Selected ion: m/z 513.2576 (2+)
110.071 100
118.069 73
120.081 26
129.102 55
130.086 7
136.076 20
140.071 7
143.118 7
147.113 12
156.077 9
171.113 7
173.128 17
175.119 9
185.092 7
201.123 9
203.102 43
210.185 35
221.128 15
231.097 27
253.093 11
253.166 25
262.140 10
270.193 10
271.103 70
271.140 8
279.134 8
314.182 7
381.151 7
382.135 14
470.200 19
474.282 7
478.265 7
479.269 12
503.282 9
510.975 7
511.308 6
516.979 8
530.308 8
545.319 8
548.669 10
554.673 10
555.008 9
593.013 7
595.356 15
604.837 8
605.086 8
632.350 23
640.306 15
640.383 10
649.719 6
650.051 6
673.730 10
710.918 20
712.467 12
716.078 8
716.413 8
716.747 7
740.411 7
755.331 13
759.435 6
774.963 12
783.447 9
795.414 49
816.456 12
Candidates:
* TEYSALWR: 0.99
Mods: none | Molecular formula: C47H68N12O14 | Precursor error: +2.8 ppm | Source protein: Predicted unusual protein kinase (A0A0F7SMI3) | Position in protein: 369-376 | Residues the ladder does not order: T1-E2, L6-W7
Peak labels:
136.076: immonium Y
175.119: y1
203.102: a2
231.097: b2
474.282: y3
545.319: y4
632.350: y5
795.414: y6

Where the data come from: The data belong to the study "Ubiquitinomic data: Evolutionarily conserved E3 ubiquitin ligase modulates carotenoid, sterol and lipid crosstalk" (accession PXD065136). The material is from Phaffia rhodozyma. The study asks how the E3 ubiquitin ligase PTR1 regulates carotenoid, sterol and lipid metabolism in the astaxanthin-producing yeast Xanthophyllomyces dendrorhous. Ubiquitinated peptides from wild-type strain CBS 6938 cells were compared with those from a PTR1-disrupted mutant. Sample conditions: strain: CBS 6938; genotype: wild type; material: cells; time: 12 h culture; extract: K-ε-GG ubiquitin remnant peptide enrichment. Protease for the digest: trypsin. Mass spectrometer: Q Exactive HF-X. Fragmentation method: HCD.